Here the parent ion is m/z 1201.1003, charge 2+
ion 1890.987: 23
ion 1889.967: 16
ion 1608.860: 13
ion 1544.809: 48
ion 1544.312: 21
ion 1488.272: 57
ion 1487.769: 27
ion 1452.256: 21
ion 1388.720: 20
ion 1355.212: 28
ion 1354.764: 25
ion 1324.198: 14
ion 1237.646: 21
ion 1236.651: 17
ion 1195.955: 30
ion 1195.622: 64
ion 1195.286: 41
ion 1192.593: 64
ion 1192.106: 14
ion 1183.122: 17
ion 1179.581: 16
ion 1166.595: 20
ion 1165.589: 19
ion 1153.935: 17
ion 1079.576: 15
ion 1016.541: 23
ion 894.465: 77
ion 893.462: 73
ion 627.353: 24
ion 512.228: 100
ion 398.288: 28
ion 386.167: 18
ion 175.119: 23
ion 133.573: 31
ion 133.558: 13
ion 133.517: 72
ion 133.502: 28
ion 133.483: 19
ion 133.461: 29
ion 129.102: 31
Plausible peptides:
* IKRPSYVWWNFPVTDYC(pam)R 25%
Measured neutral mass: 2400.186 Da
Ions assigned:
m/z 175.119: y1
m/z 512.228: y3
m/z 398.288: b3
m/z 1889.967: b15
m/z 1192.106: parent-H2O++
m/z 1192.593: parent-NH3++

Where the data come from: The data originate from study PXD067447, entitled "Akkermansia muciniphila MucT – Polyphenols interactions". Sample source (organism): Akkermansia muciniphila ATCC BAA-835. Experimental condition: strain: MucT (ATCC BAA-835); material: cells; medium: basal medium; treatment: vehicle control; time: 21 h. Digestion protease: trypsin. Instrument: Orbitrap Exploris 480, HCD.